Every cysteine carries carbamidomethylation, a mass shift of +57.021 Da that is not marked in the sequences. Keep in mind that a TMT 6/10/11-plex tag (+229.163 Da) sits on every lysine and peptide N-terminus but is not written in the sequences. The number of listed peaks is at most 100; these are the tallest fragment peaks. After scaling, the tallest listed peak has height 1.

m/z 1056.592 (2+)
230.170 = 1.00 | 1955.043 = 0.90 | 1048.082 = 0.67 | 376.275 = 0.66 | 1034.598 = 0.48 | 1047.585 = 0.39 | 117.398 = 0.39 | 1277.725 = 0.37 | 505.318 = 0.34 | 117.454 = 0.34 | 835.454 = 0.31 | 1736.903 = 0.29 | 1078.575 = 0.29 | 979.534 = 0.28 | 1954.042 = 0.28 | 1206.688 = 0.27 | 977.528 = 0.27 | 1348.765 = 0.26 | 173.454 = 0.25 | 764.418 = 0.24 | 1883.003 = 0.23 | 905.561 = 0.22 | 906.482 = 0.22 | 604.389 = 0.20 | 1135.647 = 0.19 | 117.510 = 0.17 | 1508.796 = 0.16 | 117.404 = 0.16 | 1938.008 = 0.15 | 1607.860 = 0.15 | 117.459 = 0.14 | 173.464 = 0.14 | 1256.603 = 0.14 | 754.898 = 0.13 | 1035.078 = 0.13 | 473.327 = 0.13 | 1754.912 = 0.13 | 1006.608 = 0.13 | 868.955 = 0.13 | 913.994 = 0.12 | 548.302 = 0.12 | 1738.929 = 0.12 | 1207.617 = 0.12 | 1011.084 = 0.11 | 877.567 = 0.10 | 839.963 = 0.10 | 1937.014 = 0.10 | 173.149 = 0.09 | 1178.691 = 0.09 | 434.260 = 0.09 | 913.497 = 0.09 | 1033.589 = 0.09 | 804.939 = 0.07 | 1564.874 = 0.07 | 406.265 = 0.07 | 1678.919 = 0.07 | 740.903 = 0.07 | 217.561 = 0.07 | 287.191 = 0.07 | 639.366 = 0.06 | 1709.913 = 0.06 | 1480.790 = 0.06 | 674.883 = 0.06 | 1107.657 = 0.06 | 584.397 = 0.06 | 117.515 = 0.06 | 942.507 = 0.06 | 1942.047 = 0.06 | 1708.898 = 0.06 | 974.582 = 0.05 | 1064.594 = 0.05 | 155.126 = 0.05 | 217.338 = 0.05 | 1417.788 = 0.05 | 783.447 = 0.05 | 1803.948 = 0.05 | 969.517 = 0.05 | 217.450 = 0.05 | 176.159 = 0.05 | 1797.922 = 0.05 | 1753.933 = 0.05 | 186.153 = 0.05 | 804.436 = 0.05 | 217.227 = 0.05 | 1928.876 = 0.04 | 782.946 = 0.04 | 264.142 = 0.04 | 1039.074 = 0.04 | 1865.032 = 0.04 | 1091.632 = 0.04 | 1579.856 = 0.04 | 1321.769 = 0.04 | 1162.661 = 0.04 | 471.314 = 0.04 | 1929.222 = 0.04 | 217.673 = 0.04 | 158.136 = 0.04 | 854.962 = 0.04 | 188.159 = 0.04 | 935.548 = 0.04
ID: GFNKETAAACVEK
Match confidence: confident, 99%
Modifications: only the fixed ones
Theoretical neutral mass: 2111.1654 Da
Share of listed intensity explained: 59%
Backbone bonds with an ion: 12 of 12
From protein: Translin (TSN, Q15631)
Protein positions: 216-228
Measured neutral mass: 2111.169 Da
Peak annotations:
- tag ion, 230.170
- p-NH3²⁺, 1048.082
- y1, 376.275
- b5, 1034.598
- p-H2O²⁺, 1047.585
- b8, 1277.725
- y2, 505.318
- y5, 835.454
- b12, 1736.903
- y8, 1078.575
- b7, 1206.688
- y7, 977.528
- b9, 1348.765
- y4, 764.418
- b4, 905.561
- y3, 604.389
- b6, 1135.647
- b10, 1508.796
- b11, 1607.860
- b10²⁺, 754.898
- a5, 1006.608
- b12²⁺, 868.955
- y12²⁺ isotope, 913.994
- b3, 548.302
- y9, 1207.617
- a4, 877.567
- y11²⁺, 839.963
- a7, 1178.691
- b2, 434.260
- y12²⁺, 913.497
- b11²⁺ isotope, 804.939
- y10, 1564.874
- a2, 406.265
- y11, 1678.919
- b1, 287.191
- b8²⁺, 639.366
- a12 isotope, 1709.913
- a10, 1480.790
- b9²⁺, 674.883
- a6, 1107.657
- a12, 1708.898
- y10²⁺ isotope, 783.447
- b11²⁺, 804.436
- y10²⁺, 782.946
- a11, 1579.856

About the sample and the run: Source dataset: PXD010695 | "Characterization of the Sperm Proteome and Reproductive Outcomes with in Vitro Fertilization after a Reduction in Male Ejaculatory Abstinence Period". The biological source of the sample is Homo sapiens. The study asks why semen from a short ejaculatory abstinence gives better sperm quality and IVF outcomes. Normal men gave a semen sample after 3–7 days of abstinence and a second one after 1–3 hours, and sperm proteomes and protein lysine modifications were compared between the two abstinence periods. Sample details: material: sperm from semen; clinical group: normal. Proteolytic enzyme: trypsin. Note that the data were acquired on Orbitrap Fusion with HCD fragmentation.